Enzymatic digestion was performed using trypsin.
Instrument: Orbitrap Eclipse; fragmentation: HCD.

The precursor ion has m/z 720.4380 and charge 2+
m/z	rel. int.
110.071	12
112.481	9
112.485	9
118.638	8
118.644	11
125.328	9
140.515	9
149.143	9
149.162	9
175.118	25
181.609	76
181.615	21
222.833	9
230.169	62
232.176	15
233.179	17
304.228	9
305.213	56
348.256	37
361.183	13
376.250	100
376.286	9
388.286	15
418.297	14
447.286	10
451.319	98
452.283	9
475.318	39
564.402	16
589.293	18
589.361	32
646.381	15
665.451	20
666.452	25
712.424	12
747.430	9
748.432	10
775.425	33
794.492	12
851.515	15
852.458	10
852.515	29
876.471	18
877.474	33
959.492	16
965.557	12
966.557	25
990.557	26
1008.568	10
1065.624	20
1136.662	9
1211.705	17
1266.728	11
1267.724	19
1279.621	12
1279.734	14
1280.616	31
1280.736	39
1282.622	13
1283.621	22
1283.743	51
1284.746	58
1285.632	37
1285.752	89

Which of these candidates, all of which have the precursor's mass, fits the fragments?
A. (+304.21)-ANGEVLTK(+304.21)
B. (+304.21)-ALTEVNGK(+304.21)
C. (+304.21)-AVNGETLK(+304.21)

C, (+304.21)-AVNGETLK(+304.21).

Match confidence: 0.99
Fragment ions: 451.319 y1, 564.402 y2, 665.451 y3, 794.492 y4, 851.515 y5, 965.557 y6, 376.250 b1, 475.318 b2, 589.361 b3, 646.381 b4, 775.425 b5, 876.471 b6, 348.256 a1, 747.430 a5, 305.213 whole tag